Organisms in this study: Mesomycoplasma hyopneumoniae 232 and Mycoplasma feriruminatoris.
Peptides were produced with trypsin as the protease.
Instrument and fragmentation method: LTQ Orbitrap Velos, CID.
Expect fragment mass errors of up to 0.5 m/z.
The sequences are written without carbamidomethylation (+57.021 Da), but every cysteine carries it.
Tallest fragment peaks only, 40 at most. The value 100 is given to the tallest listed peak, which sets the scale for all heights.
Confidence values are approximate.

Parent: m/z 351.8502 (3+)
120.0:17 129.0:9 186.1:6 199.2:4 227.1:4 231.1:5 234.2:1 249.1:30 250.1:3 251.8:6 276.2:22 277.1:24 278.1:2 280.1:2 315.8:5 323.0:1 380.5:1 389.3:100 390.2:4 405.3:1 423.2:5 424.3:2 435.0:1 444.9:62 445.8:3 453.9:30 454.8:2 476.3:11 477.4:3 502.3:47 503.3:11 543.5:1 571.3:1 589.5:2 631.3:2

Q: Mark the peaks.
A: 276.2 (y2 +TR); 502.3 (y4 +PE); 251.8 (y4++); 315.8 (y5++ +K); 389.3 (y6++ +F); 453.9 (y7++ +E); 277.1 (b2 +FE); 444.9 (y7-H2O++); 249.1 (a2); 120.0 (F immonium); 503.3 (y4 13C)

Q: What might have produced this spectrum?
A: FEFKPETR (confidence 99%)

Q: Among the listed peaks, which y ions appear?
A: y2, y4, y5, y6 and y7.